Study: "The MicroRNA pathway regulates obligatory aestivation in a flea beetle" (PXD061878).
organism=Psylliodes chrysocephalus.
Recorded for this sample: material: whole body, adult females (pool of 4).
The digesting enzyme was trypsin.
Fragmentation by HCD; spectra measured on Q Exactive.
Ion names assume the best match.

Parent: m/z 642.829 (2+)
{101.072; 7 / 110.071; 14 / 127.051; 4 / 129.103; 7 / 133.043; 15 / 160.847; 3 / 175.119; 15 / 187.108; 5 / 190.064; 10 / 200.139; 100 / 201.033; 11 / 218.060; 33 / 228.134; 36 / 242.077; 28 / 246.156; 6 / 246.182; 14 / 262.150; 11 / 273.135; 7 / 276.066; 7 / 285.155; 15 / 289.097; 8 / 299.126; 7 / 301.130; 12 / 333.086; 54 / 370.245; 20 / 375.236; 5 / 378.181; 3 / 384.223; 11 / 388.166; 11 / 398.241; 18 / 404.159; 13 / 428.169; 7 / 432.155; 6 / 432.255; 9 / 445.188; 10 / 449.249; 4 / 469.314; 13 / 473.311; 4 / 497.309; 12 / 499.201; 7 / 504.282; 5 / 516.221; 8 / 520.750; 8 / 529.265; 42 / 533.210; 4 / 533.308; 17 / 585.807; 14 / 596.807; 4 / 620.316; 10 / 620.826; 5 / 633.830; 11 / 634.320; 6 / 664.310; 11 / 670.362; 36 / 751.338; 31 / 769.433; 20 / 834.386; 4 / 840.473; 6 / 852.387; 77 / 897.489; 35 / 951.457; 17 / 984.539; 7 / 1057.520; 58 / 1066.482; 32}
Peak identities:
  110.07 Imm-H
  133.04 Imm-C(cam)
  175.12 y1
  187.11 internal SV
  190.06 internal C(cam)G-28
  200.14 a2
  218.06 internal C(cam)G
  228.13 b2
  246.16 y2
  289.10 internal C(cam)GA
  388.17 b3
  432.26 y4
  445.19 b4
  449.25 y9^2
  516.22 b5
  520.75 y10-17^2
  529.27 y10^2
  533.31 y5
  585.81 y11^2
  634.32 precursor-17^2
  670.36 y6
  769.43 y7
  840.47 y8
  897.49 y9
  1057.52 y10
Leading candidate: (cam)-GLC(cam)GAVHTSVAR
Estimated confidence: 0.80
Alternatives: none in contention